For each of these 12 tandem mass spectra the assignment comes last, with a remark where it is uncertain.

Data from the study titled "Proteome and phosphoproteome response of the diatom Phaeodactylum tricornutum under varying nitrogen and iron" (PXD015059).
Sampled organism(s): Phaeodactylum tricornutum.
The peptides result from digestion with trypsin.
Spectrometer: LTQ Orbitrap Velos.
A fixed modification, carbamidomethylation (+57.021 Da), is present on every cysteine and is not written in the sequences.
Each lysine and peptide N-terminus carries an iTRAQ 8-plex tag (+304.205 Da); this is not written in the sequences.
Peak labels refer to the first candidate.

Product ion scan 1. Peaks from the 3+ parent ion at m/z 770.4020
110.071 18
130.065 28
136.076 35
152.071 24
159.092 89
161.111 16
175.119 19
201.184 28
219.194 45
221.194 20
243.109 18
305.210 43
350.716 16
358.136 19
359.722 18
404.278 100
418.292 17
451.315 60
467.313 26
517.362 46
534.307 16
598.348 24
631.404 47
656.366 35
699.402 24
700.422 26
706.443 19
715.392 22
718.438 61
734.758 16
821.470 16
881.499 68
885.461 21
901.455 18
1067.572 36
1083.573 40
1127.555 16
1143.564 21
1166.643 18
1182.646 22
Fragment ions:
y1 +K: 451.315
y3 +TM(diox): 715.392
y5 +DA: 901.455
y7 +NQ: 1143.564
b1 +V: 404.278
b2 +L: 517.362
b3 +N: 631.404
b4 +S: 718.438
b5 +Y: 881.499
b6 +W: 1067.572
b7 +V: 1166.643
b4-H2O: 700.422
internal NQ: 243.109
internal NQD: 358.136
imm. Y: 136.076
imm. W: 159.092
cleaved tag: 305.210
Putative peptide: VLNSYWVNQDATM(diox)K
ID confidence: 90%
PTMs: dioxidation on M13 | Share of listed intensity explained: 58% | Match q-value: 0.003 | Measured neutral mass: 2308.184 Da | Order not shown by the fragments: N8-Q9, D10-A11, T12-M13

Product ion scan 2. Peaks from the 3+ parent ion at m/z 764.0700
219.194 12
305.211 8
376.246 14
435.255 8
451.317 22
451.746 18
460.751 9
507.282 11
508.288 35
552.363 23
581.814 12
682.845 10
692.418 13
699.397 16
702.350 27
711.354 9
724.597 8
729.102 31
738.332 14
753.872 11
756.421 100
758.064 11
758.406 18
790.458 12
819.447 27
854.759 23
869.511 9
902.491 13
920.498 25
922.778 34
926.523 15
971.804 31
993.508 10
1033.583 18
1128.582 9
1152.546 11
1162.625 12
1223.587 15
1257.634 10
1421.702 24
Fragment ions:
y1 +K: 451.317
y2 +T: 552.363
y3 +M(ox): 699.397
y4 +G: 756.421
y5 +I: 869.511
y5 2+: 435.255
y6 +G: 926.523
y7 2+ +S: 507.282
y8 +D: 1128.582
y9 +E: 1257.634
b1 +A: 376.246
b5: 819.447
b6 +T: 920.498
b7 +I: 1033.583
b8 +E: 1162.625
b11 +DSG: 1421.702
y4-CH4SO: 692.418
b6-H2O: 902.491
precursor-H2O 3+: 758.064
precursor-NH3 3+: 758.406
cleaved tag: 305.211
Putative peptide: ANN(deam)TLTIEDSGIGM(ox)TK
ID confidence: 55%
Not ruled out: AN(deam)NTLTIEDSGIGM(ox)TK 40%
Measured neutral mass: 2289.188 Da

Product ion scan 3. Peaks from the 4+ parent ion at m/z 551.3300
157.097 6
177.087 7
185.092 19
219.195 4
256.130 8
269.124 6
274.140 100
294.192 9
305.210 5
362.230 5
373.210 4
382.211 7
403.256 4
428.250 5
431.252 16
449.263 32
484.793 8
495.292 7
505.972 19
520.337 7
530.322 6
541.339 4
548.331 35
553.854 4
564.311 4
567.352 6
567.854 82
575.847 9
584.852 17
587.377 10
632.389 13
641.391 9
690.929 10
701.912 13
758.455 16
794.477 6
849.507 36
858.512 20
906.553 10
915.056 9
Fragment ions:
y2 +SA: 177.087
y3 +P: 274.140
y4 +V: 373.210
b1 +G: 362.230
b2 +S: 449.263
b3 +V: 548.331
b6 2+ +PGK: 567.854
b9 2+ +PGN: 701.912
b10 2+ +L: 758.455
b12 2+ +LS: 858.512
b13 2+ +I: 915.056
y3-H2O: 256.130
b2-H2O: 431.252
b3-H2O: 530.322
b12-H2O 2+: 849.507
a3: 520.337
internal PS-CO: 157.097
internal PS: 185.092
internal PGN: 269.124
internal NLLS: 428.250
internal PGNLL: 495.292
internal PGK: 587.377
cleaved tag: 305.210
Putative peptide: GSVPGKPGNLLSIVPSA picked at isotope +1
ID confidence: 99%
PTMs: only the fixed ones | Share of listed intensity explained: 76% | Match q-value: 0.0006 | Measured neutral mass: 2201.291 Da (M+1 peak) | Order not shown by the fragments: P4-K6, P7-N9, L11-S12, S16-A17

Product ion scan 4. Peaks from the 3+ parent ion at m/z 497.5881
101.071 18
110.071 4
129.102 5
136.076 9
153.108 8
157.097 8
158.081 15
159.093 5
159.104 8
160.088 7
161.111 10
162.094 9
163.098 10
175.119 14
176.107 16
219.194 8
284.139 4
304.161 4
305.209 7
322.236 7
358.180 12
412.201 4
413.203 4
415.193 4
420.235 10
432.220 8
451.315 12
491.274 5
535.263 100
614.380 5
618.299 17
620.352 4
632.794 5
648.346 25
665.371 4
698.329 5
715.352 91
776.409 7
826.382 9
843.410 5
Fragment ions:
y1 +R: 175.119
y2 +E: 304.161
y3 +Q: 432.220
y4 +W: 618.299
y5 +P: 715.352
y5 2+: 358.180
y6 +Q: 843.410
b1 +N(deam): 420.235
b2 +D: 535.263
b3 +I: 648.346
b4 +Q: 776.409
y3-NH3: 415.193
y5-NH3: 698.329
y6-NH3: 826.382
y6-H2O 2+: 413.203
a3: 620.352
internal PW: 284.139
internal QPW: 412.201
imm. Q: 101.071
imm. W: 159.093
Putative peptide: N(deam)DIQPWQER
ID confidence: 99%
PTMs: deamidation on N1 | Share of listed intensity explained: 69% | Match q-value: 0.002 | Measured neutral mass: 1489.742 Da | Order not shown by the fragments: none

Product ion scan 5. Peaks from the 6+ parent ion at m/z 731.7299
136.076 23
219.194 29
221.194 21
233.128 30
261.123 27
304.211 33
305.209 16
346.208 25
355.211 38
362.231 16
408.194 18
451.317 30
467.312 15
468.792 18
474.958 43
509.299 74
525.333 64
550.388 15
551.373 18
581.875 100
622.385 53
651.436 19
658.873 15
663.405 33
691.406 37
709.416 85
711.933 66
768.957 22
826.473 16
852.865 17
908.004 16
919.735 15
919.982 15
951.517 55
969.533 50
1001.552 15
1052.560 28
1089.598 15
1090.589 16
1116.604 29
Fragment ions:
y2 2+ +KR: 304.211
y5 2+ +LTD: 468.792
y6 2+ +L: 525.333
y7 2+ +I: 581.875
y8 2+ +Y: 663.405
y9 2+ +P: 711.933
y9 3+: 474.958
y10 2+ +N: 768.957
y11 2+ +D: 826.473
y12 2+ +Y: 908.004
y13 2+ +S: 951.517
b1 +G: 362.231
b2 +F: 509.299
b3 +I: 622.385
b4 +S: 709.416
b6 +PY: 969.533
b7 +F: 1116.604
b4-H2O: 691.406
internal PY-CO: 233.128
internal PY: 261.123
internal PYF: 408.194
imm. Y: 136.076
Putative peptide: GFISPYFITNTEKM(ox)EVSYDNPYILLTDKR picked at isotope +2
ID confidence: 85%
Not ruled out: GFISPYFITN(deam)TEKM(ox)EVSYDNPYILLTDKR picked at isotope +1 15%
PTMs: oxidation on M14 | Share of listed intensity explained: 71% | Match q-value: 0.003 | Measured neutral mass: 4384.336 Da (M+2 peak) | Order not shown by the fragments: P5-Y6, I8-V16, L25-D27, K28-R29

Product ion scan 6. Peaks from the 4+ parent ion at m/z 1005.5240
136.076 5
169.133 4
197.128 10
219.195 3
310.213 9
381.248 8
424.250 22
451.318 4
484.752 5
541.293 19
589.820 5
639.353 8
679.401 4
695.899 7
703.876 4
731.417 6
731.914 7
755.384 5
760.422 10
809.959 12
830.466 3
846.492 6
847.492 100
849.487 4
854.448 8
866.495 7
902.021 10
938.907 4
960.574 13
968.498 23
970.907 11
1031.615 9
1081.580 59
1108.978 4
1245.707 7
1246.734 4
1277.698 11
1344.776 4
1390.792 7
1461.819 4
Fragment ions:
y1 +K: 451.318
y3 +NN: 679.401
y5 +PA: 847.492
y5 2+: 424.250
y6 +I: 960.574
y7 +A: 1031.615
y9 +DV: 1245.707
y10 +V: 1344.776
b4: 755.384
b5 +V: 854.448
b6 +N: 968.498
b7 +I: 1081.580
b9 +PV: 1277.698
b10 +I: 1390.792
b11 +A: 1461.819
y5-NH3: 830.466
internal PV-CO: 169.133
internal PV: 197.128
internal IPV: 310.213
internal PVIA: 381.248
imm. Y: 136.076
Putative peptide: EASYVNIPVIAFCDSDSPLQYVDVAIPANNK picked at isotope +1
ID confidence: 85%
PTMs: only the fixed ones | Share of listed intensity explained: 70% | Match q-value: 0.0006 | Measured neutral mass: 4018.067 Da (M+1 peak) | Order not shown by the fragments: E1-Y4, P8-V9, F12-Y21, D23-V24, P27-A28

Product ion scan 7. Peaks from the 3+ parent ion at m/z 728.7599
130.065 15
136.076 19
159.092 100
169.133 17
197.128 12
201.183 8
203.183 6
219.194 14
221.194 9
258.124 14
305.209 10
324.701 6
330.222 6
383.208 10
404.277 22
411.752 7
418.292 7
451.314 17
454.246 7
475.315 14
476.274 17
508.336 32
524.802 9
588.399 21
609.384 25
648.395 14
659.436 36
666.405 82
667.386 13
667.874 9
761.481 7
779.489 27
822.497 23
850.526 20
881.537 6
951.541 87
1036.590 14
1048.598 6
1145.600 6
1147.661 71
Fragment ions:
y1 +K: 451.314
y2 +G: 508.336
y3 +T: 609.384
y4 +G: 666.405
y5 +I: 779.489
y6 +A: 850.526
b1 +V: 404.277
b2 +A: 475.315
b3 +I: 588.399
b4 +A: 659.436
b5 +Y: 822.497
b6 +E: 951.541
b7 +P: 1048.598
b8 +V: 1147.661
y4-H2O: 648.395
y4-H2O 2+: 324.701
y5-H2O: 761.481
internal PV-CO: 169.133
internal PV: 197.128
internal WA: 258.124
internal PVW: 383.208
internal PVWA: 454.246
imm. Y: 136.076
imm. W: 159.092
cleaved tag: 305.209
Putative peptide: VAIAYEPVWAIGTGK picked at isotope +1
ID confidence: 99%
PTMs: only the fixed ones | Share of listed intensity explained: 83% | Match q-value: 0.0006 | Measured neutral mass: 2183.258 Da (M+1 peak) | Order not shown by the fragments: none

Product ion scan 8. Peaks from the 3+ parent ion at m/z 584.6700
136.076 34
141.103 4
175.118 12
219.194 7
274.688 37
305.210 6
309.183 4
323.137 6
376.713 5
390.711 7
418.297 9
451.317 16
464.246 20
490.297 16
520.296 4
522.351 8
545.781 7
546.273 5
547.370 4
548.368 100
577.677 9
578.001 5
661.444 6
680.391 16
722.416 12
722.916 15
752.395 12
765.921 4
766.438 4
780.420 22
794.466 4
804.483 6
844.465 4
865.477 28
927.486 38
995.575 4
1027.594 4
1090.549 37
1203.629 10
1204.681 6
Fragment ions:
y1 +K: 451.317
y2 +P: 548.368
y2 2+: 274.688
y3 +L: 661.444
b3 +GTG: 520.296
b5 +PY: 780.420
b6 +F: 927.486
b7 +Y: 1090.549
b8 +L: 1203.629
imm. Y: 136.076
cleaved tag: 305.210
Putative peptide: GTGPYFYLPK picked at isotope +1
ID confidence: 99%
PTMs: only the fixed ones | Share of listed intensity explained: 56% | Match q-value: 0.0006 | Measured neutral mass: 1750.988 Da (M+1 peak) | Order not shown by the fragments: G1-G3, P4-Y5

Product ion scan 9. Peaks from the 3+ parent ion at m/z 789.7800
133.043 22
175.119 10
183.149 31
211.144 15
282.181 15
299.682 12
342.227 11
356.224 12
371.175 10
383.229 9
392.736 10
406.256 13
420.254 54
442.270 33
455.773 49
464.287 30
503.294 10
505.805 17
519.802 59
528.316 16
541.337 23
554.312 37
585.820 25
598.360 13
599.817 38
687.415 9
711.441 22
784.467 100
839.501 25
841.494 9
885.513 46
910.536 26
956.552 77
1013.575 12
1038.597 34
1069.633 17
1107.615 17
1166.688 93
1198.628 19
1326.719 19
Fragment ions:
y1 +R: 175.119
y4 +TIN: 503.294
y6 +AL: 687.415
y7 +P: 784.467
y7 2+: 392.736
y8 +T: 885.513
y9 +A: 956.552
y10 +I: 1069.633
y11 +P: 1166.688
y12 +C: 1326.719
b1 +H: 442.270
b2 +V: 541.337
b3 +G: 598.360
b3 2+: 299.682
b4 +L: 711.441
b4 2+: 356.224
b5 +Q: 839.501
b5 2+: 420.254
b6 +A: 910.536
b6 2+: 455.773
b7 +Q: 1038.597
b7 2+: 519.802
b8 +C: 1198.628
b8 2+: 599.817
internal PI-CO: 183.149
internal PI: 211.144
internal PIA: 282.181
internal CPI: 371.175
internal PIAT: 383.229
imm. C(cam): 133.043
Putative peptide: HVGLQAQCPIATPALTINR picked at isotope +3
ID confidence: 99%
PTMs: only the fixed ones | Share of listed intensity explained: 83% | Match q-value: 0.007 | Measured neutral mass: 2366.318 Da (M+3 peak) | Order not shown by the fragments: A14-L15, T16-N18

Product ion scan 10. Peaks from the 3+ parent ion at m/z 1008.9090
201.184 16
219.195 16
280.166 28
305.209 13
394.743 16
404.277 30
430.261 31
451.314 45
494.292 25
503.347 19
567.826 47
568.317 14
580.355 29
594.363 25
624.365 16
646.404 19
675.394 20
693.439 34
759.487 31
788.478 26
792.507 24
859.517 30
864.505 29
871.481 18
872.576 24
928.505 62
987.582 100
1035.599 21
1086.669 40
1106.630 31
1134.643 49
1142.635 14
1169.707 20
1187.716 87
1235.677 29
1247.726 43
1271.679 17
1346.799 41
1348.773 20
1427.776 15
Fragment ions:
y1 +K: 451.314
y2 +E: 580.355
y3 +L: 693.439
y4 +V: 792.507
y6 +NE: 1035.599
y7 +A: 1106.630
y8 +E: 1235.677
y9 +L: 1348.773
b1 +V: 404.277
b2 +V: 503.347
b4 +GD: 675.394
b5 +L: 788.478
b6 +A: 859.517
b7 +Q: 987.582
b8 +F: 1134.643
b9 +L: 1247.726
b10 +V: 1346.799
cleaved tag: 305.209
Putative peptide: VVGDLAQFLVSQNLEANEVLEK picked at isotope +1
ID confidence: 90%
Not ruled out: VVGDLAQFLVSQN(deam)LEANEVLEK 5%
PTMs: only the fixed ones | Share of listed intensity explained: 50% | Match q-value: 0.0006 | Measured neutral mass: 3023.705 Da (M+1 peak) | Order not shown by the fragments: G3-D4, S11-N13, N17-E18

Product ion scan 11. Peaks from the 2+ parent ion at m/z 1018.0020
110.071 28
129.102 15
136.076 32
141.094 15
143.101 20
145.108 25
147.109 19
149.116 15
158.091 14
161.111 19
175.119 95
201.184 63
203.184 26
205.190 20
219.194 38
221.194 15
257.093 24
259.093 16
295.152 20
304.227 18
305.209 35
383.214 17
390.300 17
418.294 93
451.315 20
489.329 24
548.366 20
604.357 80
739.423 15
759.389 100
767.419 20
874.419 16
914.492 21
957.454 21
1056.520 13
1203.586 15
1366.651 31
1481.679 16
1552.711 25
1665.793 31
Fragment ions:
y1 +R: 175.119
y3 +AH: 383.214
y7: 759.389
y8 +D: 874.419
b1 +L: 418.294
b2 +A: 489.329
b3 +D: 604.357
b4 +Y: 767.419
b5 +F: 914.492
y1-NH3: 158.091
y2-NH3: 295.152
y9-CH4SO: 957.454
y10-CH4SO: 1056.520
y11-CH4SO: 1203.586
y12-CH4SO: 1366.651
y13-CH4SO: 1481.679
y14-CH4SO: 1552.711
a1: 390.300
a4: 739.423
imm. H: 110.071
imm. Y: 136.076
Putative peptide: LADYFVM(ox)DAFGTAHR picked at isotope +1
ID confidence: 99%
PTMs: oxidation on M7 | Share of listed intensity explained: 61% | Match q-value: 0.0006 | Measured neutral mass: 2033.989 Da (M+1 peak) | Order not shown by the fragments: V6-M7, A9-T12, A13-H14

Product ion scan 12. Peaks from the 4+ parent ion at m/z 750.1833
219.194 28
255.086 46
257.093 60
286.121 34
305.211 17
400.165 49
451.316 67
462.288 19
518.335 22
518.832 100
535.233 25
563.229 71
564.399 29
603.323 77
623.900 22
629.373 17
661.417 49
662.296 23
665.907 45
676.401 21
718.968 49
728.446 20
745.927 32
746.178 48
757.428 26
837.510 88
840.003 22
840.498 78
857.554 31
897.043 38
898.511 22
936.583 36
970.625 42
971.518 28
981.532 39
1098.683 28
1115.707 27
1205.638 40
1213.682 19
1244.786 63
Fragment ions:
y6: 629.373
y7 +V: 728.446
y9 +NE: 971.518
y11 +PH: 1205.638
y11 2+: 603.323
y19 2+: 981.532
b3 2+ +GQ(deam)K: 462.288
b4 2+ +I: 518.832
b6 2+ +PI: 623.900
b11 2+: 840.498
b12 2+ +L: 897.043
b14 3+ +PH: 676.401
b16 3+ +NE: 757.428
b5-H2O: 1115.707
precursor-NH3 4+: 745.927
cleaved tag: 305.211
precursor-NH3 4+ 13C: 746.178
Putative peptide: GQ(deam)KIPIFSAAGLPHNEVAAQIAR
ID confidence: 85%
PTMs: deamidation on Q2 | Share of listed intensity explained: 41% | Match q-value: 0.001 | Measured neutral mass: 2996.704 Da | Order not shown by the fragments: G1-K3, P5-I6, F7-G11, P13-H14, N15-E16, A18-R23